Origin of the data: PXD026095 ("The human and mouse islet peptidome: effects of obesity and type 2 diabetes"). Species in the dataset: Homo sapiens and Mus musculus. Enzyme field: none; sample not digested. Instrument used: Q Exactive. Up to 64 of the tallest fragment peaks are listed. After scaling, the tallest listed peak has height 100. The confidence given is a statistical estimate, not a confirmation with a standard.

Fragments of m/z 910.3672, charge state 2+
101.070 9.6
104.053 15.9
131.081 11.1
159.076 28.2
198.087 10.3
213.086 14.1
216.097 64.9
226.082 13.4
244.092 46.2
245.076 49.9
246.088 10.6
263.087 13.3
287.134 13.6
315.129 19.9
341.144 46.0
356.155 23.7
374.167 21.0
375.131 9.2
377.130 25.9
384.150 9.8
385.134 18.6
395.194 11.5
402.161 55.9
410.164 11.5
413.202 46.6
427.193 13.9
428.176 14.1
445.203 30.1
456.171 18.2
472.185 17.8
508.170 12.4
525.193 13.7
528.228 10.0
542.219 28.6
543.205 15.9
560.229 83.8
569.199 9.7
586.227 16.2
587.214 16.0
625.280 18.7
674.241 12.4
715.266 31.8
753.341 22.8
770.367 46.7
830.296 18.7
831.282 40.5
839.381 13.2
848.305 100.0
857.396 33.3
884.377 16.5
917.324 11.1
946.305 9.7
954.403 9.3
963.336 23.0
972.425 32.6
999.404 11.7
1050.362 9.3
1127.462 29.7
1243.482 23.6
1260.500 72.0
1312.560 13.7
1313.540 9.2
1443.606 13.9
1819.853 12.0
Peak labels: 263.087 -> y2, 377.130 -> y3, 508.170 -> y4, 848.305 -> y7, 963.336 -> y8, 1050.362 -> y9, 1260.500 -> y11, 159.076 -> b2, 374.167 -> b4, 445.203 -> b5, 560.229 -> b6, 770.367 -> b8, 857.396 -> b9, 972.425 -> b10, 1312.560 -> b13, 1443.606 -> b14, 245.076 -> y2-H2O, 830.296 -> y7-H2O, 831.282 -> y7-NH3, 946.305 -> y8-NH3, 1243.482 -> y11-NH3, 356.155 -> b4-H2O, 427.193 -> b5-H2O, 428.176 -> b5-NH3, 542.219 -> b6-H2O, 543.205 -> b6-NH3, 753.341 -> b8-NH3, 839.381 -> b9-H2O, 131.081 -> a2, 198.087 -> internal SQ-H2O, 213.086 -> internal DP, 216.097 -> internal SQ, 244.092 -> internal DQ, 246.088 -> internal MN, 287.134 -> internal ASQ, 315.129 -> internal QAD, 341.144 -> internal PDQ, 375.131 -> internal DQM, 402.161 -> internal SQAD, 413.202 -> internal DPLS, 456.171 -> internal DPDQ, 472.185 -> internal PDQM, 586.227 -> internal PDQMN, 625.280 -> internal PLSDPD, 715.266 -> internal PDQMNE, 101.070 -> imm(Q), 104.053 -> imm(M)
Potential peptides:
1. SASQADPLSDPDQMNED - 99%
Formula: C71H110N20O34S; Error: -0.9 ppm; Matched intensity: 85%; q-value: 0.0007